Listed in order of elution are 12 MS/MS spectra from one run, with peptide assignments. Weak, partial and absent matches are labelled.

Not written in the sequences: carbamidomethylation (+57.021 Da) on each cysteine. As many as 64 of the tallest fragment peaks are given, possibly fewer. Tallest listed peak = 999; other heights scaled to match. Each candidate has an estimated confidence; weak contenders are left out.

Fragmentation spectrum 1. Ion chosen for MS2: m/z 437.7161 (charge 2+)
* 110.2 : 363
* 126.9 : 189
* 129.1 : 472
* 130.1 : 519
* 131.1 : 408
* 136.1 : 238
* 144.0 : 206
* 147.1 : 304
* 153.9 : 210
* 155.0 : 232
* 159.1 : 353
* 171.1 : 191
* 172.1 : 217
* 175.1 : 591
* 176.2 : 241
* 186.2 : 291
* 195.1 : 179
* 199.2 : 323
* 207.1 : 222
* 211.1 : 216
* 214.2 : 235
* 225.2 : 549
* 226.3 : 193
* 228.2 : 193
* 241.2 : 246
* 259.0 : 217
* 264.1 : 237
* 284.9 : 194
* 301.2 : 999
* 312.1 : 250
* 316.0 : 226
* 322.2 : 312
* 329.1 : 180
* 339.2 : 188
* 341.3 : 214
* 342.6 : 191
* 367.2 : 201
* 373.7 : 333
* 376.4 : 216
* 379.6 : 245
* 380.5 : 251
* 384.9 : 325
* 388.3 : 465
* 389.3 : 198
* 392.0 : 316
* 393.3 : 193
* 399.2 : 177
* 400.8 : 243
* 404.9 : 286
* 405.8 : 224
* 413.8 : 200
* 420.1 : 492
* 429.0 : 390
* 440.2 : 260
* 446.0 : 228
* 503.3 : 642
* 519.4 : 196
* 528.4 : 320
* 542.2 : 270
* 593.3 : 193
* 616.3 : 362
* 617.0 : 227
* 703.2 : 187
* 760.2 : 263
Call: NGSLDSPGK [probable, 95%]
Modifications: none
Source protein: Nuclear migration protein nudC (NUDC, Q9Y266)
Protein positions: 134-142
Taxon: Homo sapiens
Measured neutral mass: 873.418 Da
Interpreted peaks: y1-H2O = 129.1 | a2 = 144.0 | y1 = 147.1 | b2-NH3 = 155.0 | b2 = 172.1 | b3-H2O = 241.2 | b3 = 259.0 | y3 = 301.2 | y4 = 388.3 | p-H2O++ = 429.0 | y5 = 503.3 | y6 = 616.3 | y7 = 703.2

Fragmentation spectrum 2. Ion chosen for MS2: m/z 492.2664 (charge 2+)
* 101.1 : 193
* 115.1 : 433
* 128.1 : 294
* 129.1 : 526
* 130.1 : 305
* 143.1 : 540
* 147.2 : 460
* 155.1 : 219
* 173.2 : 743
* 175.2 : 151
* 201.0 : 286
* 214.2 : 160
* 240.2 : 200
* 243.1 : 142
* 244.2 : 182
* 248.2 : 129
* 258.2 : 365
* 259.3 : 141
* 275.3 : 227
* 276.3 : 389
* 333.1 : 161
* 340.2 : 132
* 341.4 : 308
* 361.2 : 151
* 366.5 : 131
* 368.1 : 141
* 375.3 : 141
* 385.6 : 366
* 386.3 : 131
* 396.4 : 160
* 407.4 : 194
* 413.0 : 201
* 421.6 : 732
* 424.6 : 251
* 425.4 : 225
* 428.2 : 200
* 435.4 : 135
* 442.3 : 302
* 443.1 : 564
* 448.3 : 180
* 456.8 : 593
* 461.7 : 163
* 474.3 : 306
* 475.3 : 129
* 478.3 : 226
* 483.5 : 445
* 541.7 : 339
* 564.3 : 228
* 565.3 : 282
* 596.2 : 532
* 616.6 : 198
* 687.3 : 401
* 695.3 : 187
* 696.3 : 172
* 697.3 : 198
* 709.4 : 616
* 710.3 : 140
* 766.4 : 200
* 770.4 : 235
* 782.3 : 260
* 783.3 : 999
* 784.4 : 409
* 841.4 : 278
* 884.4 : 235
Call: unassigned
Measured neutral mass: 982.518 Da

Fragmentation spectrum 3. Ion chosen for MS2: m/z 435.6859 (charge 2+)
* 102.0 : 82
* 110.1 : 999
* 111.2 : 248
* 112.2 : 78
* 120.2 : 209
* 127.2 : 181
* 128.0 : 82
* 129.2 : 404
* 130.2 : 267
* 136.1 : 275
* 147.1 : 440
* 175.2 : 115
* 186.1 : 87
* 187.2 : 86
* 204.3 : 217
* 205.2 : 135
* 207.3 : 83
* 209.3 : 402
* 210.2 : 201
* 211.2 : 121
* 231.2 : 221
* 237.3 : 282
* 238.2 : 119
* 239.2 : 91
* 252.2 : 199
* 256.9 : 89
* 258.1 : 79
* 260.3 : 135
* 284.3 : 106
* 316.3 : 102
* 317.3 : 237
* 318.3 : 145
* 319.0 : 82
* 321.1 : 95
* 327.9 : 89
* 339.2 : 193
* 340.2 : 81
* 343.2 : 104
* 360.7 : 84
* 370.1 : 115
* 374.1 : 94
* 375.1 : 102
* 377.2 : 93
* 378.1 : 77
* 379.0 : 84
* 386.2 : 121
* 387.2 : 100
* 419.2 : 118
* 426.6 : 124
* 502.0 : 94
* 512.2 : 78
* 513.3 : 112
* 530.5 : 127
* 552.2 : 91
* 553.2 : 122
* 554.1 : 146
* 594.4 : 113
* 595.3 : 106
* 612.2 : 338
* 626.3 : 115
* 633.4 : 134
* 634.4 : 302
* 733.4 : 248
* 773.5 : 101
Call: no confident match
Measured neutral mass: 869.357 Da

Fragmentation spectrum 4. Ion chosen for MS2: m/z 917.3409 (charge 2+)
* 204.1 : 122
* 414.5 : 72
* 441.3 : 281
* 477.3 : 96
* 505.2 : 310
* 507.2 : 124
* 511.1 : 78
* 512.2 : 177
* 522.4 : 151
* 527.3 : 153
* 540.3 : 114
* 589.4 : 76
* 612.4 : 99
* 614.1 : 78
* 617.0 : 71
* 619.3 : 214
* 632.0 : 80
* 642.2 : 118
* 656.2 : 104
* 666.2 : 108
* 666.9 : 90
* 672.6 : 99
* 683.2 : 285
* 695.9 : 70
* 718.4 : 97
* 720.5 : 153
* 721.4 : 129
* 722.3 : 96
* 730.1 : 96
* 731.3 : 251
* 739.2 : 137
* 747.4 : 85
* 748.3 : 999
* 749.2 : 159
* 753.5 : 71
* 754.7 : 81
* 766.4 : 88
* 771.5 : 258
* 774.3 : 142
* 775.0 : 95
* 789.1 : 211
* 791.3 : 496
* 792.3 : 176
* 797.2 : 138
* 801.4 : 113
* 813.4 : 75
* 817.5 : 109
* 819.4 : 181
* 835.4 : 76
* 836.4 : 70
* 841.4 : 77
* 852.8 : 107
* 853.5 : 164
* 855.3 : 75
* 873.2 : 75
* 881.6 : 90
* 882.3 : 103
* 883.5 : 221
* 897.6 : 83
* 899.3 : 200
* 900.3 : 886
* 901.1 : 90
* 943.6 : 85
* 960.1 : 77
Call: unassigned
Measured neutral mass: 1832.667 Da

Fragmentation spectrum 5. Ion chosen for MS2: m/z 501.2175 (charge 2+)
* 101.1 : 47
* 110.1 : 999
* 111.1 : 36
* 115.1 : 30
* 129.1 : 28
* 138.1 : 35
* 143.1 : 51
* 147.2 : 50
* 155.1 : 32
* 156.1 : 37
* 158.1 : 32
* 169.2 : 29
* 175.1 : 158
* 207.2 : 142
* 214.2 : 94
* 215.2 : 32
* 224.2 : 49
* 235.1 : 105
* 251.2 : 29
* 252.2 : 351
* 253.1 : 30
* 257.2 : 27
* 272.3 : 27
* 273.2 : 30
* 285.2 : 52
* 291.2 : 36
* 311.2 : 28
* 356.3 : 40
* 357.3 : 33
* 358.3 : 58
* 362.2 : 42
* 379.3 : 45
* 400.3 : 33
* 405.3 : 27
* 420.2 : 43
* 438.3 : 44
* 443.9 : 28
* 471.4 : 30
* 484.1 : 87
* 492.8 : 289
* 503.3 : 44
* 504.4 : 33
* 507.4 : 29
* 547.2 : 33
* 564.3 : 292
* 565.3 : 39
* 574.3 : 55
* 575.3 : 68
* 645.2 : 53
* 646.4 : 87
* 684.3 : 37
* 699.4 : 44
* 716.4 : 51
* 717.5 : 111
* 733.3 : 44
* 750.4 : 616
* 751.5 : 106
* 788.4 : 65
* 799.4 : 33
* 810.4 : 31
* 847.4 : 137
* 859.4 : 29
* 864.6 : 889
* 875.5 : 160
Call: NHDHADHR [unlikely, 25%] or NHDAHDHR [unlikely, 15%]
Measured neutral mass: 1000.420 Da
Interpreted peaks (best match): imm. H = 110.1 | y1-NH3 = 158.1 | y1 = 175.1 | a2 = 224.2 | b2-NH3 = 235.1 | b2 = 252.2 | b5 = 575.3 | y6-NH3 = 733.3 | y6 = 750.4 | y6 isotope = 751.5 | b7-NH3 = 810.4

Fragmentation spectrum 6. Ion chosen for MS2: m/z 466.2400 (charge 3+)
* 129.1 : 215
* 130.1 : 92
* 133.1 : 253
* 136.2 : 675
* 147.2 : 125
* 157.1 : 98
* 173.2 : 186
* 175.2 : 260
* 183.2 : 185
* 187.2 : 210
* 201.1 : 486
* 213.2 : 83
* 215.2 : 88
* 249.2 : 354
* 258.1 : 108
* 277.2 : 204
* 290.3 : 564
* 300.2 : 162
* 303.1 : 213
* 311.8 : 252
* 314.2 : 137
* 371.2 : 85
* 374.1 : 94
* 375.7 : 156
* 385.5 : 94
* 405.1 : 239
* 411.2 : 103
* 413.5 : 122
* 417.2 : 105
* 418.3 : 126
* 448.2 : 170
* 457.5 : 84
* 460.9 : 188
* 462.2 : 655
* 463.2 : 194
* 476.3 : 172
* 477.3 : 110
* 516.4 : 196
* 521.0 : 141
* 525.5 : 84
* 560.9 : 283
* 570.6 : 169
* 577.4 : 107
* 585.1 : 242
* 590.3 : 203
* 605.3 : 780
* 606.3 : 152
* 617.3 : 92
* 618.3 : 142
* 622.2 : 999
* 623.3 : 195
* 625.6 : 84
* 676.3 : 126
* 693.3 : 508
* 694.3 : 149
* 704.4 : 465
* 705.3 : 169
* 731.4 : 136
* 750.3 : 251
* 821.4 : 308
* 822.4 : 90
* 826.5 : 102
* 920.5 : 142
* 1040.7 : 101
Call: KQVEHQLEEEK [likely, 80%]
Measured neutral mass: 1395.698 Da
Interpreted peaks: b2++ or y1-H2O = 129.1 | y1 = 147.2 | y2-H2O = 258.1 | b5++ = 311.8 | b6++ = 375.7 | y3 = 405.1 | y8++ = 521.0 | y9++ = 570.6 | b5 = 622.2 | b5 isotope = 623.3 | b6 = 750.3

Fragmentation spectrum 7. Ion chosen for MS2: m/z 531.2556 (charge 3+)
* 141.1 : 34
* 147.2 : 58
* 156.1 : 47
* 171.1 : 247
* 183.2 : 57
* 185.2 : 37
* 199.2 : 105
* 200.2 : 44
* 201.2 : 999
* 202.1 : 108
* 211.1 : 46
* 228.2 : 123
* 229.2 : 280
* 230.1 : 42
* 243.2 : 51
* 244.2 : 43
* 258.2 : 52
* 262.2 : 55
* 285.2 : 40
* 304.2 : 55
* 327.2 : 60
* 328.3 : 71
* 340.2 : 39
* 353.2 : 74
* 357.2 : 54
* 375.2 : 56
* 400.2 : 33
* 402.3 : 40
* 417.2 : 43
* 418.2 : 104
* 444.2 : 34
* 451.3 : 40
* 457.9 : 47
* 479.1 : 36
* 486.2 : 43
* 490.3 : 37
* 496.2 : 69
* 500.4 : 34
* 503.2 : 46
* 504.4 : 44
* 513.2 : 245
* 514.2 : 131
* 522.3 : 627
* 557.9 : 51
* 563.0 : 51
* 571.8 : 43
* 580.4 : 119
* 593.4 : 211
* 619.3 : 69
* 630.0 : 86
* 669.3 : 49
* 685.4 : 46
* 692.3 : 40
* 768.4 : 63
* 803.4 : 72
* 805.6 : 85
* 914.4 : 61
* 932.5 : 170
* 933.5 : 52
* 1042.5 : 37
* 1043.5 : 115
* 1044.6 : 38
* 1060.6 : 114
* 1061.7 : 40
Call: not identified
Measured neutral mass: 1590.745 Da

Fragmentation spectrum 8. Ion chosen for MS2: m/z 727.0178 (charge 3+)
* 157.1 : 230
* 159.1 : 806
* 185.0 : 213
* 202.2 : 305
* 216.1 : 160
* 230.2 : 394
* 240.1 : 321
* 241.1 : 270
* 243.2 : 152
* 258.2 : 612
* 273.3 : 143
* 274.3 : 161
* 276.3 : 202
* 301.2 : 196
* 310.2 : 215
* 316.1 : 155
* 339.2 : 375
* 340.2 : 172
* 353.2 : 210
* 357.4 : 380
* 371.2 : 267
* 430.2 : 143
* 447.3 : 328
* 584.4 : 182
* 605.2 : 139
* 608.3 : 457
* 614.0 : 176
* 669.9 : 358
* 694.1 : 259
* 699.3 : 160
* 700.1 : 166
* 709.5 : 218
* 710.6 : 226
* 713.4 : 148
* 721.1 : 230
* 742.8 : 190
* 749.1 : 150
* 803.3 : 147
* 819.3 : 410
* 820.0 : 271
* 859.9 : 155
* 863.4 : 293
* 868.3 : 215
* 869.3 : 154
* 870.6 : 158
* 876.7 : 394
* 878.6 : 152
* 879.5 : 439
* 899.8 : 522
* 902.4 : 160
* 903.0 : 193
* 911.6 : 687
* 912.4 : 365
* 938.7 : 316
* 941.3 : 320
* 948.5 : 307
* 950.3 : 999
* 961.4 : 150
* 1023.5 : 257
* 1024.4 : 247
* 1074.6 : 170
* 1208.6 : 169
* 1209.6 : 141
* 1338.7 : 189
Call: not identified
Measured neutral mass: 2178.032 Da

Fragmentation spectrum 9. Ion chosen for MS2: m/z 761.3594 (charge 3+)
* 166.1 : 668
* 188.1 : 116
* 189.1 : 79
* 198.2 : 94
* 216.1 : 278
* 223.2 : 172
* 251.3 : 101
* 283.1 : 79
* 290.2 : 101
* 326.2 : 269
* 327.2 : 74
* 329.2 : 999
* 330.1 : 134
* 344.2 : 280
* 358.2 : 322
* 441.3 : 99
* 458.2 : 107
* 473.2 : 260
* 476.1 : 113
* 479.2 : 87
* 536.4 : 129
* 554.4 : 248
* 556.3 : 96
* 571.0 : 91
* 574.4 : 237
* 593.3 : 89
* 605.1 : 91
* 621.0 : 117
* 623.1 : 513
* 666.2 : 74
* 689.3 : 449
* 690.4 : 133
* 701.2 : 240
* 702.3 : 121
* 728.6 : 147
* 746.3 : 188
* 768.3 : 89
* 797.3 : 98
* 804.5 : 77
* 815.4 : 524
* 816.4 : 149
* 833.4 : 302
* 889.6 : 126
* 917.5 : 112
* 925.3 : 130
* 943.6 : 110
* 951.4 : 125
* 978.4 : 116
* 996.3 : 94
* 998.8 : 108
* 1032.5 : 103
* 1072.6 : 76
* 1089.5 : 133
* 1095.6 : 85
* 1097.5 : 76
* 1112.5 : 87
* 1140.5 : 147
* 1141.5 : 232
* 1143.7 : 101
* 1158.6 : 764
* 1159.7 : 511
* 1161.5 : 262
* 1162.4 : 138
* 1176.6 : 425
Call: not identified
Measured neutral mass: 2281.056 Da

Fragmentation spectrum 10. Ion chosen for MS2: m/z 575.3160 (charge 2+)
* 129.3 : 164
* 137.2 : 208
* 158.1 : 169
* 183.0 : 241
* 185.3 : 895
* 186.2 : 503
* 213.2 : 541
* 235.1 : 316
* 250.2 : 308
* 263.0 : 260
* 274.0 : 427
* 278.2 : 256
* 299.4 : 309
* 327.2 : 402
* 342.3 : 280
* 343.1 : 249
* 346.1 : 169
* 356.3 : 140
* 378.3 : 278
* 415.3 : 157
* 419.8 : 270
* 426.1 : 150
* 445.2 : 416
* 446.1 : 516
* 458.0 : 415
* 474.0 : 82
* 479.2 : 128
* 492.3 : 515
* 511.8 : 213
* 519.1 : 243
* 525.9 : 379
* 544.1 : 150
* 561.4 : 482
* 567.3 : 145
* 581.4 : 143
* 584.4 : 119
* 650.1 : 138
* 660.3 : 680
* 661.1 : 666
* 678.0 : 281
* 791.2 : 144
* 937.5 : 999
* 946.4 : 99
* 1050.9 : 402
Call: VLNYVDWIK [probable, 85%]
Modifications: none
Source protein: Complement C1r subcomponent (C1R, P00736)
Protein positions: 690-698
Taxon: Homo sapiens
Measured neutral mass: 1148.617 Da
Interpreted peaks: a2 = 185.3 | b2 = 213.2 | a3 = 299.4 | b3 = 327.2 | y3 = 446.1 | y8++ = 525.9 | y4 = 561.4 | y5 = 660.3 | y7 = 937.5 | y8 = 1050.9

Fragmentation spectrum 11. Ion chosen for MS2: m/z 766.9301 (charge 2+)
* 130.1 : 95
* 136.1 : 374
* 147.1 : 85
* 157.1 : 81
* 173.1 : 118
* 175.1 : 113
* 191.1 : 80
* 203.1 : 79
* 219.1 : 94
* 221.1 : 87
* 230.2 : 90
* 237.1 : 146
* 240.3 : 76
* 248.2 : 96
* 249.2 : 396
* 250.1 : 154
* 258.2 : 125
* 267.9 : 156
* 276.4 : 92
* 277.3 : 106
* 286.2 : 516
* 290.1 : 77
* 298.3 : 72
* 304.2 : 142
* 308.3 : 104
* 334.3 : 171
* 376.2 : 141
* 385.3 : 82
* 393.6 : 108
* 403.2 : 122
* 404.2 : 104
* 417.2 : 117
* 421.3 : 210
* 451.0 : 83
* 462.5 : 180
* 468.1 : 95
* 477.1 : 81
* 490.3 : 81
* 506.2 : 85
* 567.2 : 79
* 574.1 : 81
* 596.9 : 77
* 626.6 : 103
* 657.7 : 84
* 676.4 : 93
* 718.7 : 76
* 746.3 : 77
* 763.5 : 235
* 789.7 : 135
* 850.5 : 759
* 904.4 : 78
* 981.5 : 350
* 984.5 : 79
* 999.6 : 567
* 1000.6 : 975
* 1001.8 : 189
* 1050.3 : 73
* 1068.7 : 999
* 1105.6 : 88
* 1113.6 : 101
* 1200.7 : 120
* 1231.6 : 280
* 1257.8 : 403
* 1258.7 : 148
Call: LYGSLPLCVLLER [probable, 95%]
Modifications: only the fixed ones
Source protein: CAAX prenyl protease 2 (RCE1, Q9Y256)
Protein positions: 307-319
Taxon: Homo sapiens
Measured neutral mass: 1531.846 Da
Interpreted peaks: imm. Y = 136.1 | y1-H2O = 157.1 | y1 = 175.1 | a2 = 249.2 | b2 = 277.3 | y2-H2O = 286.2 | y2 = 304.2 | b3 = 334.3 | b4-H2O = 403.2 | y3 = 417.2 | b4 = 421.3 | b8 = 904.4 | y8 = 999.6

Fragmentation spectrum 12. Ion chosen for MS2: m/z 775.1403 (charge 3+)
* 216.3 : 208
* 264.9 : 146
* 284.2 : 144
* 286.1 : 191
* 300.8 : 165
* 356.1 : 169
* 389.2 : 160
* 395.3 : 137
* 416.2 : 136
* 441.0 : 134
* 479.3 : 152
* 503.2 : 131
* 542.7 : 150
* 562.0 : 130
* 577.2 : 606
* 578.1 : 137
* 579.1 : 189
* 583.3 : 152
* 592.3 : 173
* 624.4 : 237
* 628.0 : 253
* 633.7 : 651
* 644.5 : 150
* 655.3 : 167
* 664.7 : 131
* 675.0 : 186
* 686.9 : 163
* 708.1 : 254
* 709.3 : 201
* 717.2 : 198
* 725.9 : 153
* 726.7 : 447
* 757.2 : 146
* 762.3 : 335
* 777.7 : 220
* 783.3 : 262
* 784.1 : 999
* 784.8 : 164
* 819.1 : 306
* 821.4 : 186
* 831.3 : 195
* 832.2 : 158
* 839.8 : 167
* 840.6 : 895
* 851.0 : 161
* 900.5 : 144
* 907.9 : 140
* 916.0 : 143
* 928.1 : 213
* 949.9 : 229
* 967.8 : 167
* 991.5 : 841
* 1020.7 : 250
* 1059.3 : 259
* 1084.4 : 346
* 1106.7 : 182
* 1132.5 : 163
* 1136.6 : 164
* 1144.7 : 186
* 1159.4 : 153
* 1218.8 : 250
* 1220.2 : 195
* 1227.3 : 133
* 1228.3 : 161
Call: unknown
Measured neutral mass: 2322.399 Da

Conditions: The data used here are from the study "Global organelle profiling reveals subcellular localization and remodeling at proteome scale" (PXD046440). Organisms in this study: Homo sapiens and Human coronavirus OC43. The study maps the subcellular location of human proteins by immuno-capture of organelles and subcellular structures from HEK293 cells carrying CRISPR-introduced endogenous tags, followed by mass spectrometry. It also profiles how protein localization changes after infection with coronavirus OC43. A centrifugation-based nuclear/organelle/cytosol fractionation complements the immunoprecipitations. Native immunoprecipitation of endogenously tagged proteins from HEK293 cells, on-bead tryptic digestion; reverse-phase nanoLC (EasyNano 1200) coupled to Orbitrap Fusion Lumos. Cleavage enzyme: trypsin. Acquisition details: instrument Orbitrap Fusion Lumos, fragmentation HCD. Fragment tolerance: 0.5 m/z.